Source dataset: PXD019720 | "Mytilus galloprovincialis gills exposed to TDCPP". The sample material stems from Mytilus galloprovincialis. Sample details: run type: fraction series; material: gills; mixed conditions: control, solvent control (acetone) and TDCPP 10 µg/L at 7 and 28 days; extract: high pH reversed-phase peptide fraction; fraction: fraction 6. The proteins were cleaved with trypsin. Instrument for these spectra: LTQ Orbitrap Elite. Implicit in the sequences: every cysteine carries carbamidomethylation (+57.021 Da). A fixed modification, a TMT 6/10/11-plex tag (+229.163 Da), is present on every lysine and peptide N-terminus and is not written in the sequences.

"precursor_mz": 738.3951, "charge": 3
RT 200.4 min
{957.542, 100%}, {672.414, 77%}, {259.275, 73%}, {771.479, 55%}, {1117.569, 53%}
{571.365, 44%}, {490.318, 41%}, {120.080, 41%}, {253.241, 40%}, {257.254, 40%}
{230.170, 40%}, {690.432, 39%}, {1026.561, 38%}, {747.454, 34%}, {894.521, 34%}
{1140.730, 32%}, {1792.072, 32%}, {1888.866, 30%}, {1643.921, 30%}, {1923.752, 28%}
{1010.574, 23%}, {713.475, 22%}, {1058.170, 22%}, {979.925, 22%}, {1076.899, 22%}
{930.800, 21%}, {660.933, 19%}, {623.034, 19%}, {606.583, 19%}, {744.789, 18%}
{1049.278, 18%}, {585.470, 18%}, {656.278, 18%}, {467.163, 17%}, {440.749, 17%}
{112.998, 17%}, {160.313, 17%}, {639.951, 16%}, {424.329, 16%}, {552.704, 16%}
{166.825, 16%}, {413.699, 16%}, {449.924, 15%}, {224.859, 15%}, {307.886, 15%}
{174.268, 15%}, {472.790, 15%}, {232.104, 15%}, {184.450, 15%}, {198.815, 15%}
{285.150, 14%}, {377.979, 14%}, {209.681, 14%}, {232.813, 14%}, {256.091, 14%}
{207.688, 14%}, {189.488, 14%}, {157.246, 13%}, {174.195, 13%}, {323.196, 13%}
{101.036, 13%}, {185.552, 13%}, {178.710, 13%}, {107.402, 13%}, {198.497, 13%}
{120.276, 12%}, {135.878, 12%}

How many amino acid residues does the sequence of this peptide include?
Residue count: 16.

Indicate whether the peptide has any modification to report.
The answer is no.

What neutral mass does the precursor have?
2212.163 Da, found by subtracting 1.00728 from the m/z and multiplying the difference by 3.

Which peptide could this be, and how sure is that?
LLDTVADCMAFGSLNK - very high, 99%

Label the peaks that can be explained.
y2 490.318, y4 690.432, y5 747.454, y6 894.521, b3 571.365, b4 672.414, b5 771.479, b7 957.542, b8 1117.569, imm F 120.080, whole tag 230.170

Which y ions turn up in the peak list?
y2, y4, y5 and y6.

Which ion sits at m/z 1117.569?
m/z 1117.569 corresponds to b8, i.e. the first 8 residues (LLDTVADC), charge 1+.

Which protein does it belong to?
Poly [ADP-ribose] polymerase (MGAL_10B060864, A0A8B6H758), residues 266 to 281.

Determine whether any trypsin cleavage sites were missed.
No missed sites.